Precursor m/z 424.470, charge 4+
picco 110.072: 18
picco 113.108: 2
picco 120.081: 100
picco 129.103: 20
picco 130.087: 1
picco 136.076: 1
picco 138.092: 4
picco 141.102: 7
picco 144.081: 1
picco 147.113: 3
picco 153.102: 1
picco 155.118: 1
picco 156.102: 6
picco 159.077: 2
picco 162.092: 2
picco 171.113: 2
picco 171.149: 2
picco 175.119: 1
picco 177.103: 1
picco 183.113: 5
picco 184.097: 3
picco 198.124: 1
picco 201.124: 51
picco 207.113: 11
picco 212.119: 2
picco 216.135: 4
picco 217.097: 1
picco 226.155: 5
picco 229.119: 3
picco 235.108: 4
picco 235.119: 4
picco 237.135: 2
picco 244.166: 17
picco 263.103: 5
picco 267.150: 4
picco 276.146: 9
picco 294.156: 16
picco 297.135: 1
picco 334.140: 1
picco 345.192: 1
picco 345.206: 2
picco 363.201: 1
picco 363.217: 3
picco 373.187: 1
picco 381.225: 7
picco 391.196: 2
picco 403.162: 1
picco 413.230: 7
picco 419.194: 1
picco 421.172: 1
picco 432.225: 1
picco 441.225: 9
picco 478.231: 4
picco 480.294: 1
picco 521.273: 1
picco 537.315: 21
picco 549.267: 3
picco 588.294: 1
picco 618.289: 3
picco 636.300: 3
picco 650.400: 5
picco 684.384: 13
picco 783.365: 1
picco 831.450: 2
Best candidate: DLSKFDASFFGVHPK - very strong, 99%
Bond coverage: 8 of 14 | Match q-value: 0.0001 | Stretches of unproven order: D1-L2, S3-S8
Annotated peaks: 147.113 [y1] | 244.166 [y2] | 381.225 [y3] | 480.294 [y4] | 537.315 [y5] | 684.384 [y6] | 831.450 [y7] | 229.119 [b2] | 129.103 [y1-H2O] | 130.087 [y1-NH3] | 226.155 [y2-H2O] | 363.217 [y3-H2O] | 201.124 [a2] | 159.077 [int(AS)] | 198.124 [int(SK-H2O)] | 207.113 [int(SF-CO)] | 216.135 [int(SK)] | 217.097 [int(SF-H2O)] | 235.108 [int(SF)] | 235.119 [int(HP)] | 237.135 [int(VH)] | 263.103 [int(FD)] | 294.156 [int(GVH)] | 334.140 [int(FDA)] | 345.192 [int(SKF-H2O)] | 363.201 [int(SKF)] | 391.196 [int(KFD)] | 421.172 [int(FDAS)] | 441.225 [int(FGVH)] | 478.231 [int(SKFD)] | 110.072 [imm. H] | 120.081 [imm. F]

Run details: Sample species: Mus musculus. enzyme=trypsin. The instrument in this experiment was Q Exactive HF; ions were fragmented by HCD.